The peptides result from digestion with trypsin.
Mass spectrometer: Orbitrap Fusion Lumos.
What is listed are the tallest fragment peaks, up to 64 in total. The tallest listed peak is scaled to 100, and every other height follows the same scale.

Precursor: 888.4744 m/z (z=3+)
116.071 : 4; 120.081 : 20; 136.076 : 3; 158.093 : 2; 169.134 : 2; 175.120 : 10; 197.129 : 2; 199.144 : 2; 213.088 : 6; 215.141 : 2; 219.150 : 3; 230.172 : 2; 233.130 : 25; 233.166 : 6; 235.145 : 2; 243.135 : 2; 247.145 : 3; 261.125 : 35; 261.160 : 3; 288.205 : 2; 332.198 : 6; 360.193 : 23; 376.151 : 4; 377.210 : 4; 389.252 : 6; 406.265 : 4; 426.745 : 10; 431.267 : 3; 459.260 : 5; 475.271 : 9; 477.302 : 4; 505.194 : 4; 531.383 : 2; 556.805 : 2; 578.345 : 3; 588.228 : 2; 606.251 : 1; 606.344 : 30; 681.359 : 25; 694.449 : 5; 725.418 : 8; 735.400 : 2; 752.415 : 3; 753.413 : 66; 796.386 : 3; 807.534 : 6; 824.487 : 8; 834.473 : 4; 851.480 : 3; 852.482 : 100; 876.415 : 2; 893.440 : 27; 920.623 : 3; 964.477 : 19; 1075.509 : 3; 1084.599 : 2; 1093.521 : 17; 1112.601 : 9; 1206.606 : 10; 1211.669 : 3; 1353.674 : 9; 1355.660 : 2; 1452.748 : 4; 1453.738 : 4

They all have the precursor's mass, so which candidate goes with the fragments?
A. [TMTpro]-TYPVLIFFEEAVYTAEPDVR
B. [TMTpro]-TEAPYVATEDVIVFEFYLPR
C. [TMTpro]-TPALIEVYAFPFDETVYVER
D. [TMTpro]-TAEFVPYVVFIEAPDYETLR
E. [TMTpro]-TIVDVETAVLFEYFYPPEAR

D - [TMTpro]-TAEFVPYVVFIEAPDYETLR. Matched b and y ions stand at 3 for A, 3 for B, 2 for C, 18 for D and 2 for E.

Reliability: 99%
Assigned peaks: 120.081 imm(F), 136.076 imm(Y), 158.093 y1-NH3, 169.134 int VP-CO, 175.120 y1, 197.129 int VP, 199.144 int VV, 213.088 int PD, 215.141 int TL, 219.150 int FV-CO, 233.130 int PY-CO, 233.166 int FI-CO, 243.135 int IE, 247.145 int FV, 261.125 int PY, 261.160 int FI, 288.205 y2, 360.193 int VPY, 376.151 int PDY, 389.252 y3, 406.265 b1, 459.260 int VPYV, 477.302 b2, 505.194 int PDYE, 578.345 a3, 606.344 b3, 681.359 y5, 725.418 a4, 735.400 b4-H2O, 753.413 b4, 796.386 y6, 824.487 a5, 834.473 b5-H2O, 852.482 b5, 876.415 y7-NH3, 893.440 y7, 964.477 y8, 1075.509 y9-H2O, 1084.599 a7, 1093.521 y9, 1112.601 b7, 1206.606 y10, 1211.669 b8, 1353.674 y11, 1452.748 y12